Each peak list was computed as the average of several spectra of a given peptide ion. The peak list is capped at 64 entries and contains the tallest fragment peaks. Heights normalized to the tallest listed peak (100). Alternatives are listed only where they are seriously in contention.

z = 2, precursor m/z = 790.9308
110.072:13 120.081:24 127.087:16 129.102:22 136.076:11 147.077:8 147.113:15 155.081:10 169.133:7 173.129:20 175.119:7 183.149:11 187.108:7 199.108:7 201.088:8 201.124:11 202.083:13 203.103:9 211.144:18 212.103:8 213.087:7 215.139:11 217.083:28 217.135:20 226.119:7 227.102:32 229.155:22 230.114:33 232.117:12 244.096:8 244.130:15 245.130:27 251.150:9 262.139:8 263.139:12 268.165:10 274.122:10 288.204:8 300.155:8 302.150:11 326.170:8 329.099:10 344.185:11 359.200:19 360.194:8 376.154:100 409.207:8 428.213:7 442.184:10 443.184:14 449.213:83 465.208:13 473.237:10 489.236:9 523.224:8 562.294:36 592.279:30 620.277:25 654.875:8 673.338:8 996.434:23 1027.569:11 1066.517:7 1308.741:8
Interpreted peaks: imm(H) 110.072, imm(F) 120.081, y1-18 129.102, y1 147.113, b3 202.083, y2-17 244.130, y12^2 654.875, y6 673.338, y9 1027.569, y12 1308.741
Assignment: SGGAPAILQIFHAGNK
Certainty: 90%
Close rivals: -
Formula: C71H113N21O20; Explained intensity: 14%; Bonds covered: 5 of 15; Residues whose order the peaks leave open: S1-G3, P5-I7, L8-I10, F11-N15

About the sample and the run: Organism of origin: Escherichia coli. Precursors were fragmented using HCD.